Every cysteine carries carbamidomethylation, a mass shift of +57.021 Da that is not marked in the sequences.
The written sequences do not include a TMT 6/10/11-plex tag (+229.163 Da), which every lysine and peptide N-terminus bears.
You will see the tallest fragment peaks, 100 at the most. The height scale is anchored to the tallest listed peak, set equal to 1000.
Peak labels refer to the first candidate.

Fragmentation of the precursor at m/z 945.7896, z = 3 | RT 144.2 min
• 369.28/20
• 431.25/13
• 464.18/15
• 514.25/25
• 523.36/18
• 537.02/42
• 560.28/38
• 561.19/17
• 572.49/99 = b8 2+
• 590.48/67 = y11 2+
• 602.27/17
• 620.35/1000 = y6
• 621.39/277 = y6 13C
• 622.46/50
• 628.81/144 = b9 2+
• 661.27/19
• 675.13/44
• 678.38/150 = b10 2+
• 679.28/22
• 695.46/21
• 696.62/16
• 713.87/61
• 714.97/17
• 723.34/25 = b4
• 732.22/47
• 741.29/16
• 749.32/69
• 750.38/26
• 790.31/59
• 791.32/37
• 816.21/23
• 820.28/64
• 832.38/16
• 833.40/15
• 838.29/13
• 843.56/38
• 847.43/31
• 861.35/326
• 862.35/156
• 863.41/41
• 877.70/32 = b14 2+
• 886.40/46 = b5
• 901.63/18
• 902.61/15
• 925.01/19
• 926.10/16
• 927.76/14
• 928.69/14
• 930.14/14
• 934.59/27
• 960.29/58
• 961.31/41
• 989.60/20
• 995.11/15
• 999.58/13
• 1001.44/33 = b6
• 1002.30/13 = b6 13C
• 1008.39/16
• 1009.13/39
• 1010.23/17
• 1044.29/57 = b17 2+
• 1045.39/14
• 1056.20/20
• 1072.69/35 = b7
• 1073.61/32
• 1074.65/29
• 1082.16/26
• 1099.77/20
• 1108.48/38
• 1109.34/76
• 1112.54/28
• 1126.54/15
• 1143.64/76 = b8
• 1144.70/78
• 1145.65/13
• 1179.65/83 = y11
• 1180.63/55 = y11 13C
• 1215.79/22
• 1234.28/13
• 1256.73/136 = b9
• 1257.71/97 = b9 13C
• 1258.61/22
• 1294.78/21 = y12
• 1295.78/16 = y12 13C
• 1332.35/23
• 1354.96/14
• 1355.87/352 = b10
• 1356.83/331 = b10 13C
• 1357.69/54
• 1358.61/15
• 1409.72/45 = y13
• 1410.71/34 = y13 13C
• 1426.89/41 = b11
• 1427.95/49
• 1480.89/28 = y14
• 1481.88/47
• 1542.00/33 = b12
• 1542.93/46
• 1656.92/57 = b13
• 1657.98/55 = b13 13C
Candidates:
* NMFTYDAALVADDPDFAEPPGPPR (99%)
Chemical formula: C125[13C]4H188N29[15N]O40S | Error: +1.6 ppm | Bonds covered: 13 of 23 | Source protein: Ubiquitin-like 1-activating enzyme E1 A (PAPYR_9598, A0ABQ8UAK3) | Species: Paratrimastix pyriformis | Order not fixed by the main ion series: N1-T4, D15-A17, P19-R24

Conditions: Organism: Paratrimastix pyriformis. Sample conditions: material: cells; tmt channels: differential centrifugation subcellular fractions (LOPIT). Protein digestion was performed with trypsin. Instrument used: Orbitrap Fusion. Fragmentation used: CID. Fragment masses are of low resolution, good to about 0.5 m/z.